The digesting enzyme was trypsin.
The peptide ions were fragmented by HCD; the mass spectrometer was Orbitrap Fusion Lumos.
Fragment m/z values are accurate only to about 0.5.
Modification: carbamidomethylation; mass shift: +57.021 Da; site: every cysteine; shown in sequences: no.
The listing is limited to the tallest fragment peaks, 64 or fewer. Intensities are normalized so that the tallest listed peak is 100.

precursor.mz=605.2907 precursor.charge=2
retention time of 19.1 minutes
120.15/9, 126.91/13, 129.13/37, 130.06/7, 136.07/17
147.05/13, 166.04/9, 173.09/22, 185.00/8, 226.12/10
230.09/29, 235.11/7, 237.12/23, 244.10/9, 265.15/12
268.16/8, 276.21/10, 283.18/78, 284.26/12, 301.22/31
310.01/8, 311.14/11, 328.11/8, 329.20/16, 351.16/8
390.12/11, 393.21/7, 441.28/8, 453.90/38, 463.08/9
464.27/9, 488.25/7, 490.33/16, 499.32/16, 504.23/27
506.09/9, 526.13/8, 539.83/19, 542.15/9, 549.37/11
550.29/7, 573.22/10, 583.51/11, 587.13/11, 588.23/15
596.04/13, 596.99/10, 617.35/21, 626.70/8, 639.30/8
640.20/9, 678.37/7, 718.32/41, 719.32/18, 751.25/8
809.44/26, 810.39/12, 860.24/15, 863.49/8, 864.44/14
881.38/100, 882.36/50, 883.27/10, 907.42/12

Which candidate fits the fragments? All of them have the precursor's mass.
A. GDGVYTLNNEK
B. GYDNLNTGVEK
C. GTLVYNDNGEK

(A)

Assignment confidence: very high
Interpreted peaks: 881.38 y7; 882.36 y7 iso1; 718.32 y6; 129.13 y1-H2O; 301.22 a4; 230.09 b3; 504.23 y4; 173.09 b2; 617.35 y5; 719.32 y6 iso1; 136.07 imm Y; 329.20 b4; 864.44 y7-NH3; 147.05 y1; 390.12 y3; 311.14 b4-H2O; 276.21 y2; 441.28 y7++; 678.37 a7